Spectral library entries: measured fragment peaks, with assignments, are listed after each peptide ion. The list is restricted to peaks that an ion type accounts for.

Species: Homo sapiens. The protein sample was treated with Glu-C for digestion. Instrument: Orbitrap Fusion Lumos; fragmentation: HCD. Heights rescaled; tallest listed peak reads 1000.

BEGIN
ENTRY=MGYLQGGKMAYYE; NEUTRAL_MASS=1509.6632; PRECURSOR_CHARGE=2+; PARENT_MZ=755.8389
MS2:
101.07 (29) <immonium Q>
102.06 (36) <immonium E>
104.05 (58) <immonium M>
130.05 (38) <y1-H2O>
136.08 (1000) <immonium Y>
148.06 (182) <y1>
189.07 (115) <b2>
193.10 (32) <GY-CO internal>
207.11 (21) <AY-CO internal>
221.09 (29) <GY internal>
235.11 (20) <AY internal>
242.15 (54) <LQ internal>
243.15 (30) <GGK internal>
249.16 (57) <YL-CO internal>
277.16 (32) <YL internal>
299.14 (86) <YY-CO internal>
311.12 (350) <y2>
324.14 (56) <a3>
327.13 (45) <YY internal>
334.18 (40) <GYL internal>
352.13 (602) <b3>
366.15 (49) <MAY internal>
371.20 (27) <QGGK internal>
374.19 (36) <GGKM internal>
437.22 (93) <a4>
462.24 (21) <GYLQ internal>
465.22 (57) <b4>
593.28 (42) <b5>
804.36 (20) <y6>
835.42 (40) <b8>
861.38 (38) <y7>
918.40 (240) <y8>
948.44 (42) <b9-H2O>
966.46 (39) <b9>
1028.45 (69) <y9-H2O>
1029.44 (175) <y9-NH3>
1037.49 (129) <b10>
1046.47 (84) <y9>
1159.55 (71) <y10>
1172.56 (21) <a11>
1183.53 (23) <b11-NH3>
1200.55 (139) <b11>
END
Match probability: 99%